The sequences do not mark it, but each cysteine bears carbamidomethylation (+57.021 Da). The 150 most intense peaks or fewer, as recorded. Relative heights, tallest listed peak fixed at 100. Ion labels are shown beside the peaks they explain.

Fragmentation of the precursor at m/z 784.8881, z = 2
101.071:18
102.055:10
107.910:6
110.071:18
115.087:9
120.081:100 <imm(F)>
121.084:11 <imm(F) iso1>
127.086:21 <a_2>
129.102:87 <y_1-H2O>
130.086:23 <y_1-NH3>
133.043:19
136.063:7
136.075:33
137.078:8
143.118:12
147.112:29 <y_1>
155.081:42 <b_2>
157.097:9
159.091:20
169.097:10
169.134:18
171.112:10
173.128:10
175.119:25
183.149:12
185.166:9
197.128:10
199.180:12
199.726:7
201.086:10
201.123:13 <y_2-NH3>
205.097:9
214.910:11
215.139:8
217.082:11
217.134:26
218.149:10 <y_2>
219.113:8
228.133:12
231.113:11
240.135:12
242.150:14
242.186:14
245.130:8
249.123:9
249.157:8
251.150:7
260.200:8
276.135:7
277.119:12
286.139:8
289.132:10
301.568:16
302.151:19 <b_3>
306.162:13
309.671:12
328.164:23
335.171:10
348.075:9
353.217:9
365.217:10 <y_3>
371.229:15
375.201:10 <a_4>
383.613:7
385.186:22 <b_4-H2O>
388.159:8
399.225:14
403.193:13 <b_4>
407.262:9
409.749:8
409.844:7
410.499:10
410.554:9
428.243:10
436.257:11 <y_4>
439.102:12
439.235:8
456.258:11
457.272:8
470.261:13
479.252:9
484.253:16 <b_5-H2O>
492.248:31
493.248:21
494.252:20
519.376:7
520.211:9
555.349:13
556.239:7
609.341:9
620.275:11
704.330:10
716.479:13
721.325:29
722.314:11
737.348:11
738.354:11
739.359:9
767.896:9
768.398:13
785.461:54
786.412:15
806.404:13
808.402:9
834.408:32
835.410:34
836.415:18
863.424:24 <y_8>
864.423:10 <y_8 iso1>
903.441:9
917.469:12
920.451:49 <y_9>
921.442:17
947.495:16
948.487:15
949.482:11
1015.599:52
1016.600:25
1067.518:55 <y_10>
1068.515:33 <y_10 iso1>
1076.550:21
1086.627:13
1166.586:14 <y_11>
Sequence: GPFTVFGPTNDAFAK, probability 0.99
Mods: none
Monoisotopic mass: 1567.7671 Da
Precursor mass error: -3.5 ppm
Observed mass: 1567.762 Da
Order not shown by the fragments: G1-P2, P8-D11

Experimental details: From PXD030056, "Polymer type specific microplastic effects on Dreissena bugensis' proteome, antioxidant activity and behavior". Biological source: Dreissena rostriformis bugensis. Sample conditions: material: digestive gland. Proteolysis was carried out with trypsin. The peptides were measured on Q Exactive HF-X.